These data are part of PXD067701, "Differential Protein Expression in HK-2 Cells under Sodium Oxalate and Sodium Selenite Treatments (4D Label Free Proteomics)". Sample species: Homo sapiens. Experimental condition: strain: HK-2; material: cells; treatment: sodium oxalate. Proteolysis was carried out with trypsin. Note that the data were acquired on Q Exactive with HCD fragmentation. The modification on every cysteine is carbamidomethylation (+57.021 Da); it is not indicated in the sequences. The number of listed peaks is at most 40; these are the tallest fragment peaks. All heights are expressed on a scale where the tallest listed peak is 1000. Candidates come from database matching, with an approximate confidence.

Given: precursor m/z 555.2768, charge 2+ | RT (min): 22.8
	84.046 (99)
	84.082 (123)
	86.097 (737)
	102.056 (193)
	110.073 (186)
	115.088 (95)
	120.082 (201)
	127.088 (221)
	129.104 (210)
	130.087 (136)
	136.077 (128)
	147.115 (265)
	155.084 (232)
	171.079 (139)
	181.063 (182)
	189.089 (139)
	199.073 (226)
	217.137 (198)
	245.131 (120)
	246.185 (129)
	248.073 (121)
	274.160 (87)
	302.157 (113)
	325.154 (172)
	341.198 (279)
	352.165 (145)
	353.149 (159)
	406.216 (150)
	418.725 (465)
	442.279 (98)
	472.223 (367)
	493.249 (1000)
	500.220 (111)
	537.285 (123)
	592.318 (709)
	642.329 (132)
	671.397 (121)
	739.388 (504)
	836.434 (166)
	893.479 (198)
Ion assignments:
y1 +K	147.115
y2 +V	246.185
y3 +C	406.216
y4 +S	493.249
y5 +V	592.318
y6 +F	739.388
y7++ +P	418.725
y1-H2O	129.104
y1-NH3	130.087
b2-H2O	199.073
b4-H2O	353.149
b5-H2O	500.220
a1	102.056
a2	189.089
GP-CO internal	127.088
GP internal	155.084
PF-CO internal	217.137
PF internal	245.131
SC internal	248.073
E-H2O immonium	84.046
K-NH3 immonium	84.082
F immonium	120.082
Match: ESGPFVSCVK (0.99)
Cleavages seen: 7 of 9 | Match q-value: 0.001 | Taxon: Bos taurus